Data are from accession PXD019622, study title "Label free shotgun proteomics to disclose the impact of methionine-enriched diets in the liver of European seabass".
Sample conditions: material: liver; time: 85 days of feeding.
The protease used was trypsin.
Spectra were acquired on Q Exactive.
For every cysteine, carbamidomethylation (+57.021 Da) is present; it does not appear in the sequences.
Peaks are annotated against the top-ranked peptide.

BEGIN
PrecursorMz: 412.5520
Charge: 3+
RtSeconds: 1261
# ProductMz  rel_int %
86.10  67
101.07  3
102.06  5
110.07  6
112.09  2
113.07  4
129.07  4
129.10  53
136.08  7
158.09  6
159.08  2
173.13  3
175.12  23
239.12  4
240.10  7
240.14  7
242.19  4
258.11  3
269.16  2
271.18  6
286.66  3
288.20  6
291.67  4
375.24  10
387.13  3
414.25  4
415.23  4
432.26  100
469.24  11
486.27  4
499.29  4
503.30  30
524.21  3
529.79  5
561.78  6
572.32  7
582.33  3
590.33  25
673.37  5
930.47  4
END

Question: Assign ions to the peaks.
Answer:
- 175.12: y1
- 288.20: y2
- 375.24: y3
- 432.26: y4
- 503.30: y5
- 590.33: y6
- 561.78: y10++
- 242.19: b2
- 499.29: b4
- 158.09: y1-NH3
- 271.18: y2-NH3
- 414.25: y4-H2O
- 415.23: y4-NH3
- 486.27: y5-NH3
- 572.32: y6-H2O
- 286.66: y6-H2O++
- 673.37: y7-CH4SO
- 930.47: y9-CH4SO
- 529.79: y10-CH4SO++
- 582.33: b5-CH4SO
- 129.07: internal AG
- 159.08: internal SA
- 240.10: internal EQ-H2O
- 258.11: internal EQ
- 86.10: Imm-L/I
- 101.07: Imm-Q
- 102.06: Imm-E
- 112.09: Imm-R-NH3

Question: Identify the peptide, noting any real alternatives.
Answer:
- LKEQM[+15.9949]SAGSLR (prob. 99%)

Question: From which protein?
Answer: Probable imidazolonepropionase (amdhd1, A0A8P4KDE5), residues 215 to 225.

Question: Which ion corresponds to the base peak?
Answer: m/z 432.26, ion y4, the last 4 residues (GSLR), charge 1+.

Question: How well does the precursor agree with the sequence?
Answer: Since the calculated m/z is 412.5519, the error works out to +0.2 ppm.